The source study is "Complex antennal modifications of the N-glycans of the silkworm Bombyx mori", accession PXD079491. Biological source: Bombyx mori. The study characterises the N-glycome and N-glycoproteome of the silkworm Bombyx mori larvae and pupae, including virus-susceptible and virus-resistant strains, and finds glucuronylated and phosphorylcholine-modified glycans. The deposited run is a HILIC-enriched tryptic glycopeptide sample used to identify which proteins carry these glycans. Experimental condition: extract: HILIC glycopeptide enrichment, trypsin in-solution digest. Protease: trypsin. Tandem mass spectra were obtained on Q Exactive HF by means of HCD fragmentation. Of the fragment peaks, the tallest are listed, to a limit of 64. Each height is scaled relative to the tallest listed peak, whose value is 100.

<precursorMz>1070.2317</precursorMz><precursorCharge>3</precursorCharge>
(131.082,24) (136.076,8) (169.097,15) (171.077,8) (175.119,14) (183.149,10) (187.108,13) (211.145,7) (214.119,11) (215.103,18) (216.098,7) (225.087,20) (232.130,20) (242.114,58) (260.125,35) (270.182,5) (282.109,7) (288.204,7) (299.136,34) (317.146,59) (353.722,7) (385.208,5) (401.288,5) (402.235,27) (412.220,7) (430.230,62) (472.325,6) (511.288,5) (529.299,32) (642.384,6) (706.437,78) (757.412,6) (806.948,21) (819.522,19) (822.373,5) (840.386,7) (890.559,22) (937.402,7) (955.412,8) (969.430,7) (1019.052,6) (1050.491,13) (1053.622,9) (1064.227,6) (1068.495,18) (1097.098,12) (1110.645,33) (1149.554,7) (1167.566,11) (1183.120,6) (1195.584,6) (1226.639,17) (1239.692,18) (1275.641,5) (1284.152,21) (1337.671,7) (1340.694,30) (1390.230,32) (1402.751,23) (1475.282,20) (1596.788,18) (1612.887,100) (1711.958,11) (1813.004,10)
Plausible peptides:
1) [Carbamidomethyl]-TTGIVLDSGDGVSHTVPIYEGYALPHAILR 65%
Observed mass: 3207.673 Da
Matched peaks:
175.119,y1
288.204,y2
401.288,y3
472.325,y4
706.437,y6
353.722,y6++
819.522,y7
890.559,y8
1053.622,y9
1110.645,y10
1239.692,y11
1402.751,y12
1612.887,y14
806.948,y14++
1711.958,y15
1813.004,y16
1019.052,y18++
1097.098,y20++
1183.120,y22++
1226.639,y23++
1284.152,y24++
1340.694,y25++
1390.230,y26++
1475.282,y28++
260.125,b2
317.146,b3
430.230,b4
529.299,b5
642.384,b6
757.412,b7
1596.788,b16
1195.584,b23++
1275.641,y24-NH3++
242.114,b2-H2O
299.136,b3-H2O
412.220,b4-H2O
511.288,b5-H2O
131.082,a1
232.130,a2
402.235,a4
1064.227,precursor-H2O+++
169.097,int(VS-H2O)
183.149,int(PI-CO)
187.108,int(VS)
211.145,int(PI)
270.182,int(GIV)
136.076,Imm-Y